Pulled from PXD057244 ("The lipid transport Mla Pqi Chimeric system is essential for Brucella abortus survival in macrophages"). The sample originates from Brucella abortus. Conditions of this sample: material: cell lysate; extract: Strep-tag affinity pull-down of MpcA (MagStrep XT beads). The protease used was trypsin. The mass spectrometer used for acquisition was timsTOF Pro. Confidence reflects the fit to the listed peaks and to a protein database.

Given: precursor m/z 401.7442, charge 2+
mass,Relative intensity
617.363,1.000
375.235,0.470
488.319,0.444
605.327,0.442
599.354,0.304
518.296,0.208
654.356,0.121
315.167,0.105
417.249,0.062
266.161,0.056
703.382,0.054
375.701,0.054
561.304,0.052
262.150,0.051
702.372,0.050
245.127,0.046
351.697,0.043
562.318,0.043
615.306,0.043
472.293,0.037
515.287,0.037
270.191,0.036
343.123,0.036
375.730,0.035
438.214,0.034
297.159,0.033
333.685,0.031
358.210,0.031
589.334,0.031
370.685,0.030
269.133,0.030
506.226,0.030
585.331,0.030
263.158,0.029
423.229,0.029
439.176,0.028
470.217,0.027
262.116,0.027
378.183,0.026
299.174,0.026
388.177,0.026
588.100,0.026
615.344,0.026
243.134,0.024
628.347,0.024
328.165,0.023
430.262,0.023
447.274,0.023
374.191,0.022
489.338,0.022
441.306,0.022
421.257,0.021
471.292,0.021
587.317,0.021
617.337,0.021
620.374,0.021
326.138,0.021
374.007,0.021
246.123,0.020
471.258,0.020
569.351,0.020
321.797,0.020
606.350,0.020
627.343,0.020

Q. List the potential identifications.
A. GKEILSR
Confidence: 0.90
Alternatives: n/a

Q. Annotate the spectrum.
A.
| m/z | ion |
|---|---|
| 262.15 | y2 |
| 375.24 | y3 |
| 488.32 | y4 |
| 617.36 | y5 |
| 315.17 | b3 |
| 245.13 | y2-NH3 |
| 358.21 | y3-NH3 |
| 471.29 | y4-NH3 |
| 599.35 | y5-H2O |
| 297.16 | b3-H2O |
| 243.13 | EI internal |